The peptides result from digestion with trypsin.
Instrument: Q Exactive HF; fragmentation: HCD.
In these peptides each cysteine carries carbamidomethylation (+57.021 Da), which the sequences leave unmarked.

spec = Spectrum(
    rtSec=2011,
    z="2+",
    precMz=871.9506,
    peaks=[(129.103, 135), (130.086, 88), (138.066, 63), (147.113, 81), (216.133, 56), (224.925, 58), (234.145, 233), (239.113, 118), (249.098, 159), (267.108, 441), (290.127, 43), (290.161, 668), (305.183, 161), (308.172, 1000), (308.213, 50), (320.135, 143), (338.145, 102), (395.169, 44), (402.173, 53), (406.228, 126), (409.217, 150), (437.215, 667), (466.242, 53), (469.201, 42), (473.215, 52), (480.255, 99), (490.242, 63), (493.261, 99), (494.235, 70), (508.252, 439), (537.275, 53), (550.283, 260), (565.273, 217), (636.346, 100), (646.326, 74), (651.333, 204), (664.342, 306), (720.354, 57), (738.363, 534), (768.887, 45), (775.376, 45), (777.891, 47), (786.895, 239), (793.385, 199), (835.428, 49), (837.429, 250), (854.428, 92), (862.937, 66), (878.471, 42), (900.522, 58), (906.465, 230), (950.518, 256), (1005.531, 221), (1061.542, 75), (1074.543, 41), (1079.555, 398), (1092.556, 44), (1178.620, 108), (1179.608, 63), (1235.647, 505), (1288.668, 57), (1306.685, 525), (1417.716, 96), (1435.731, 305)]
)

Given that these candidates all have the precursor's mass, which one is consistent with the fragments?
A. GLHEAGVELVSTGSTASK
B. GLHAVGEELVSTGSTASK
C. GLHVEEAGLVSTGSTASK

Candidate A.

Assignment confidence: firm, 99%
Labelled peaks: 129.103 y1-H2O, 130.086 y1-NH3, 147.113 y1, 216.133 y2-H2O, 234.145 y2, 239.113 internal HE-CO, 249.098 internal HE-H2O, 267.108 internal HE, 290.161 b3-H2O, 305.183 y3, 308.172 b3, 320.135 internal HEA-H2O, 338.145 internal HEA, 395.169 internal HEAG, 406.228 y4, 409.217 a4, 437.215 b4, 480.255 a5, 490.242 b5-H2O, 493.261 y5, 508.252 b5, 537.275 a6, 550.283 y6, 565.273 b6, 636.346 a7, 646.326 b7-H2O, 651.333 y7, 664.342 b7, 720.354 y8-H2O, 738.363 y8, 775.376 b8-H2O, 777.891 y16-H2O++, 786.895 y16++, 793.385 b8, 837.429 y9, 862.937 p-H2O++, 878.471 a9, 906.465 b9, 950.518 y10, 1005.531 b10, 1061.542 y11-H2O, 1074.543 b11-H2O, 1079.555 y11, 1092.556 b11, 1178.620 y12, 1235.647 y13, 1288.668 y14-H2O, 1306.685 y14, 1417.716 y15-H2O, 1435.731 y15